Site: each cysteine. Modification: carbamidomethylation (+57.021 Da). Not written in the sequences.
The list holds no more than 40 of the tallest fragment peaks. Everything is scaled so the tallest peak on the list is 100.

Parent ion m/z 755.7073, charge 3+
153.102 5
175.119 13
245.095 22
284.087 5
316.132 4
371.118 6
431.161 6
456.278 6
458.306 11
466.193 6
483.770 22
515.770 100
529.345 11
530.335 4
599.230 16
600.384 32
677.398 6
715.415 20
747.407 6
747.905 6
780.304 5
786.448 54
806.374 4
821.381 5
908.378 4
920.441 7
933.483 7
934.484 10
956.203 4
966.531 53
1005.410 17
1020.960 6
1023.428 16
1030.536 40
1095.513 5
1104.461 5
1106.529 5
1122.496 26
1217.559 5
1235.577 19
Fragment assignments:
175.119	y(1)
245.095	int PM[Oxidation]
284.087	b(3)-18
316.132	int PM[Oxidation]A
371.118	b(4)-18
431.161	int PM[Oxidation]AD
458.306	y(4)
483.770	y(10)-64^2
515.770	y(10)^2
529.345	y(5)
599.230	b(6)-18
600.384	y(6)
715.415	y(7)
780.304	b(7)
786.448	y(8)
933.483	y(9)
966.531	y(10)-64
1005.410	b(9)-18
1023.428	b(9)
1030.536	y(10)
1122.496	b(10)
1217.559	b(11)-18
1235.577	b(11)
Putative peptide: EGDSLDYKDVIPM[Oxidation]ADAAGIIR (0.99)
Formula: C97H157N25O35S | Precursor error: +0.3 ppm | Bonds covered: 11 of 20 | Protein match: Integrin alpha-X (ITGAX, P20702) | Position in protein: 263-283

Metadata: The sample comes from Homo sapiens. Recorded for this sample: material: monocyte culture supernatant (secretome); method: SDS-PAGE in-gel digest, nanoLC-MS/MS Q Exactive HCD, label-free. Protein cleavage by trypsin. The experiment used HCD for fragmentation.